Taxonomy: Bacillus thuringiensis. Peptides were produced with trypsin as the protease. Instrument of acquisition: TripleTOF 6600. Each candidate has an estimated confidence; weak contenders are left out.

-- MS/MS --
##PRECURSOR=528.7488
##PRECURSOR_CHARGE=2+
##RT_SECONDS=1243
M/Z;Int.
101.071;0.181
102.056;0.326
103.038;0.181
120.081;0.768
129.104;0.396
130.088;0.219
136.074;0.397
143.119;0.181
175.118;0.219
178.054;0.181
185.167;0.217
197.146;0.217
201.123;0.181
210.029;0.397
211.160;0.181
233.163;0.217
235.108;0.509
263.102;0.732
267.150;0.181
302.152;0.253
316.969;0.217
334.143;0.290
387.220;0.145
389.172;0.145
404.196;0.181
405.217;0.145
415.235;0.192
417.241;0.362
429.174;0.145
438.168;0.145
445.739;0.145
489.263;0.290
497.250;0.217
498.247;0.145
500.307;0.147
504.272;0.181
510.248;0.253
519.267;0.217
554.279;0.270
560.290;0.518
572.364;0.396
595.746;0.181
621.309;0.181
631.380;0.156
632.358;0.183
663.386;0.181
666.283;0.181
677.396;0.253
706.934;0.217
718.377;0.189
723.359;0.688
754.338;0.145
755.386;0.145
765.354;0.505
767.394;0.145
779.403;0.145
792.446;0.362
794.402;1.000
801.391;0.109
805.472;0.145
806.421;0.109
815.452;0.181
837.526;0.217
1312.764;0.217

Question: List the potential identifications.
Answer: DFAYAWQR, probability 98%

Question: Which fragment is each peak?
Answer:
ion	m/z
immonium Q	101.071
immonium F	120.081
immonium Y	136.074
y1	175.118
a2	235.108
b2	263.102
b3	334.143
y3	489.263
y4	560.290
y5	723.359
y6	794.402

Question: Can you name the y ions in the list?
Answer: y1, y3, y4, y5 and y6.